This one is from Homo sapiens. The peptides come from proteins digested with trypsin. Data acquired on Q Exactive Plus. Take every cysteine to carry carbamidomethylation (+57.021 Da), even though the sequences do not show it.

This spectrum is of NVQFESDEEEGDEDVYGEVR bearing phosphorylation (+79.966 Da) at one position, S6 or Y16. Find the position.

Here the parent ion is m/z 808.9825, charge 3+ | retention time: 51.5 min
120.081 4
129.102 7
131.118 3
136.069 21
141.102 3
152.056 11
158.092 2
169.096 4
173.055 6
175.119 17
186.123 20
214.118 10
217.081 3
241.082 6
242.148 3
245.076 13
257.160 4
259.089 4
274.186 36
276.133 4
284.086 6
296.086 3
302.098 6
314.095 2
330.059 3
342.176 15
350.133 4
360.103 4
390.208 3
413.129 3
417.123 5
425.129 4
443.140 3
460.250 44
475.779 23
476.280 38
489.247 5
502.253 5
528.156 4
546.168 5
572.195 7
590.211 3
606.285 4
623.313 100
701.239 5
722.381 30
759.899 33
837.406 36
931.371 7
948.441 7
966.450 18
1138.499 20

NVQFES(ph)DEEEGDEDVYGEVR, with S6 as the site. With the modification on S6 there is a fit to y5 at 623.313, y6 at 722.381 and y7 at 837.406; with it on Y16 there is not.

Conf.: almost certain
Identified fragments:
F immonium 120.081
y1-NH3 158.092
int GD 173.055
y1 175.119
a2 186.123
b2 214.118
int DE-CO 217.081
int DE 245.076
y2-NH3 257.160
y2 274.186
int QF 276.133
int EGD-H2O 284.086
int EGD 302.098
b3 342.176
int YGE 350.133
int DED 360.103
int GDED 417.123
y4 460.250
b4 489.247
y5-NH3 606.285
y5 623.313
y6 722.381
y7 837.406
b8-H3PO4 931.371
y8-H2O 948.441
y8 966.450
y10 1138.499